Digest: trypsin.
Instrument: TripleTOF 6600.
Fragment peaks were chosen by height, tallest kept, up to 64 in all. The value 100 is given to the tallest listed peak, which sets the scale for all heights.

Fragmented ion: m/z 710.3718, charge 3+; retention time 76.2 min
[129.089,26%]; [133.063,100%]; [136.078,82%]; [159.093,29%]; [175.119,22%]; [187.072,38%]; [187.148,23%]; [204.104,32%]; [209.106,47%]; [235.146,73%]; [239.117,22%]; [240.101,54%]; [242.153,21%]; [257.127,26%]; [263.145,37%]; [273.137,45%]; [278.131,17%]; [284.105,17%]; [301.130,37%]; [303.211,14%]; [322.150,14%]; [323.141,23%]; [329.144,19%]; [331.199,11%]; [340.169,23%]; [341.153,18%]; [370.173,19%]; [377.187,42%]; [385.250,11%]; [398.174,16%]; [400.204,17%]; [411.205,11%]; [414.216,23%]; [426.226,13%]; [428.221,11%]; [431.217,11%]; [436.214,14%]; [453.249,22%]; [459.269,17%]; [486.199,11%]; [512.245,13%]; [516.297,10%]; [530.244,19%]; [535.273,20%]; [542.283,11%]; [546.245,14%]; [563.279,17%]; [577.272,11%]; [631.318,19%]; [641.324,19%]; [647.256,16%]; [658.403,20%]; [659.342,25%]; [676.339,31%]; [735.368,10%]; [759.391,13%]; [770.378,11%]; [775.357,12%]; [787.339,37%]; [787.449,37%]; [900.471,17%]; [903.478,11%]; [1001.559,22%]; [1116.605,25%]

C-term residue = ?
R, that is, arginine.

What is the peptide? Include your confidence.
  AHSYAEQLIDTLEAQGVKR [secure, 99%]

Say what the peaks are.
136.078 [immonium Y] | 175.119 [y1] | 209.106 [b2] | 257.127 [internal AQG] | 303.211 [y2] | 329.144 [internal AEQ] | 385.250 [y3-NH3] | 530.244 [b5] | 658.403 [y6] | 787.339 [b7] | 787.449 [y7] | 1001.559 [y9] | 1116.605 [y10]

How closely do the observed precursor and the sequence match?
The m/z should be 710.3710 in theory, so the error is +1.1 ppm.